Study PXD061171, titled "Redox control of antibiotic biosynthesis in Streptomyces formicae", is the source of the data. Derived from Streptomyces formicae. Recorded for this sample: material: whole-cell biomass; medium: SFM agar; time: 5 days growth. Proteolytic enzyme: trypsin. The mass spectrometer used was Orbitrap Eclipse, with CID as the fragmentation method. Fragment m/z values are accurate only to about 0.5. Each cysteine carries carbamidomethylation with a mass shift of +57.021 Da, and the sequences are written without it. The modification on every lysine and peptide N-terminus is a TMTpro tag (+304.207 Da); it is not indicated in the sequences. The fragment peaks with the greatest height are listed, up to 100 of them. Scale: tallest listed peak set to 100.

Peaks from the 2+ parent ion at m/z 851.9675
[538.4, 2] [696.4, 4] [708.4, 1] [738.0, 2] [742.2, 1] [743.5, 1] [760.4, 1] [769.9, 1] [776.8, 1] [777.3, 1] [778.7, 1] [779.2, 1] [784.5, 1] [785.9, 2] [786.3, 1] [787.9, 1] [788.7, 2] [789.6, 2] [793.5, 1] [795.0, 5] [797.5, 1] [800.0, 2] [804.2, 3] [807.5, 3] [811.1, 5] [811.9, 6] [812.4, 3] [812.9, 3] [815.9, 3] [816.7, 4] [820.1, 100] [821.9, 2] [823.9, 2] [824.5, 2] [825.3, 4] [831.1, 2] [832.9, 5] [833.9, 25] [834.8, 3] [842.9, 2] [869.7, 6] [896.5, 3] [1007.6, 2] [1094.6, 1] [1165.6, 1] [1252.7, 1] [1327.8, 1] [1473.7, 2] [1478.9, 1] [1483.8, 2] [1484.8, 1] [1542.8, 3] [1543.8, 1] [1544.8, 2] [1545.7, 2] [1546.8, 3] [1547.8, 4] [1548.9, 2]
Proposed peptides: {"AGM(ox)QVAESASK": "fairly high"}
Mods: oxidation on M3
Intensity explained: 6%
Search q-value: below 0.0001
Assignments:
696.4 → y4
825.3 → y5 +E
896.5 → y6 +A
1007.6 → b7
842.9 → p-H2O²⁺